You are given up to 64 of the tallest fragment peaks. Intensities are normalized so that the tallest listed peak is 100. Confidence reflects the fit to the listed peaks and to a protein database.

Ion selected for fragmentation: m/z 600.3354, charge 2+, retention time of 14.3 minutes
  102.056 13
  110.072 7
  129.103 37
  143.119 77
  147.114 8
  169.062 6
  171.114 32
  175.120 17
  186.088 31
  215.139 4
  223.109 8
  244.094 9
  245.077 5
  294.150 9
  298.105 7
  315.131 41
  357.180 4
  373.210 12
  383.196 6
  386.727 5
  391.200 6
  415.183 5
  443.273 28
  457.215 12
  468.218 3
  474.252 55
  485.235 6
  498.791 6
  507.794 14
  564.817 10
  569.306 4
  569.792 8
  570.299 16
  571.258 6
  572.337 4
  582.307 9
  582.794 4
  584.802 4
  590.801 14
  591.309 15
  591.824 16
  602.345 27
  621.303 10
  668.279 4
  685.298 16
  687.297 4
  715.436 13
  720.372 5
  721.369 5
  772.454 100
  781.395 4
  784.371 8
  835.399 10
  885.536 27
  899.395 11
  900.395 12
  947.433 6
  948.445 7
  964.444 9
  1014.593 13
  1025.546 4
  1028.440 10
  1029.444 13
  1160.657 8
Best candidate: ANELGLKPMAR - very high, 99%
Formula: C51H90N16O15S; Calculated monoisotopic mass: 1198.6492 Da; Explained intensity: 60%; Backbone bonds with an ion: 8 of 10; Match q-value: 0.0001; Neutral mass: 1198.656 Da; Order not shown by the fragments: P8-A10
Peaks accounted for: {"102.056": "imm(E)", "143.119": "internal LG-CO", "169.062": "b2-NH3", "171.114": "internal LG", "175.120": "y1", "186.088": "b2", "244.094": "internal NE", "298.105": "b3-NH3", "315.131": "b3", "357.180": "internal NEL", "386.727": "y7++", "443.273": "y8++", "474.252": "y4", "485.235": "b5", "498.791": "y9-H2O++", "507.794": "y9++", "564.817": "y10++", "591.824": "p-NH3++", "602.345": "y5", "715.436": "y6", "772.454": "y7", "885.536": "y8", "1025.546": "b10"}

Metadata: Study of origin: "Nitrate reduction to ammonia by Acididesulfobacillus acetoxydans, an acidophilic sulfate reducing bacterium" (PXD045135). The specimen is from Acididesulfobacillus acetoxydans. The sample: strain: DSM 29876; material: cells; medium: anoxic basal medium with glycerol and yeast extract; time: mid-exponential phase; treatment: sulfate as electron acceptor (20 mM sulfate). Digestion: trypsin. Mass spectrometer: Orbitrap Exploris 480. Fragmentation method: HCD.